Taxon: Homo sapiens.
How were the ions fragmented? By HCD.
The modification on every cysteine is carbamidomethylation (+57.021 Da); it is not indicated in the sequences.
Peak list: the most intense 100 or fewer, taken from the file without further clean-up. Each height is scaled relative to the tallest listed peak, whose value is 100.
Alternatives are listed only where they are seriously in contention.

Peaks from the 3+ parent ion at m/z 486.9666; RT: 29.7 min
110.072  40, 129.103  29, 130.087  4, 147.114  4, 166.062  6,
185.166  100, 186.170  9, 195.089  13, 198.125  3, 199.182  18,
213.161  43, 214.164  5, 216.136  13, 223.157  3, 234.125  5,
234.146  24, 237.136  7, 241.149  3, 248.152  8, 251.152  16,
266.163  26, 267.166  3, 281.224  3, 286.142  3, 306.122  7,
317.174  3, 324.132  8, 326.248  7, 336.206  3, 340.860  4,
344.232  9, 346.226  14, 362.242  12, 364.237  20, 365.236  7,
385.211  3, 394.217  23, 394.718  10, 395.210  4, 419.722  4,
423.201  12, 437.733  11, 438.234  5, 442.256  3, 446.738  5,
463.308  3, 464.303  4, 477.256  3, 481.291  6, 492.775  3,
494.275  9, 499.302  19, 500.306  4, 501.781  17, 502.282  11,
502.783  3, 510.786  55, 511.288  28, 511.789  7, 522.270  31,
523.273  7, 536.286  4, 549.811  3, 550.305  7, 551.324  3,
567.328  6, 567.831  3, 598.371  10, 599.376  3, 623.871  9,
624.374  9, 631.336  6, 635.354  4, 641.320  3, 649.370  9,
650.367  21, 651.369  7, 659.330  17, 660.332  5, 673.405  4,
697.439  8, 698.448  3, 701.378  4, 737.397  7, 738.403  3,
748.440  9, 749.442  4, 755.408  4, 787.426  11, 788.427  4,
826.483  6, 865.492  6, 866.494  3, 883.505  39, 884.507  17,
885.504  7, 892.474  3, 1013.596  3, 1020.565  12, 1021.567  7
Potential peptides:
- LVLIHGEVVHKSK [0.99]
Calculated monoisotopic mass: 1457.8718 Da
Protein match: Phytanoyl-CoA dioxygenase domain-containing protein 1 (PHYHD1, Q5SRE7)
Protein positions: 237-249
Residues the ladder does not order: none
Fragment ions: 147.11 is y1 | 234.15 is y2 | 362.24 is y3 | 499.30 is y4 | 598.37 is y5 | 697.44 is y6 | 826.48 is y7 | 883.51 is y8 | 442.26 is y8++ | 1020.57 is y9 | 510.79 is y9++ | 567.33 is y10++ | 623.87 is y11++ | 673.41 is y12++ | 213.16 is b2 | 326.25 is b3 | 129.10 is y1-H2O | 130.09 is y1-NH3 | 216.14 is y2-H2O | 344.23 is y3-H2O | 241.15 is y4-H2O++ | 865.49 is y8-H2O | 501.78 is y9-H2O++ | 185.17 is a2 | 481.29 is prec-NH3+++ | 195.09 is int HG | 223.16 is int IH-CO | 237.14 is int VH | 251.15 is int IH | 266.16 is int HK | 286.14 is int GEV | 306.12 is int HGE-H2O | 324.13 is int HGE | 336.21 is int VVH | 364.24 is int LIH | 385.21 is int GEVV | 423.20 is int HGEV | 463.31 is int VLIH | 464.30 is int VVHK | 110.07 is H immonium | 186.17 is a2 isotope | 214.16 is b2 isotope | 267.17 is int HK isotope | 500.31 is y4 isotope | 502.28 is y9-H2O++ isotope | 502.78 is y9-H2O++ 2nd isotope | 511.29 is y9++ isotope | 511.79 is y9++ 2nd isotope | 567.83 is y10++ isotope | 599.38 is y5 isotope | 624.37 is y11++ isotope | 698.45 is y6 isotope | 866.49 is y8-H2O isotope | 884.51 is y8 isotope | 885.50 is y8 2nd isotope | 1021.57 is y9 isotope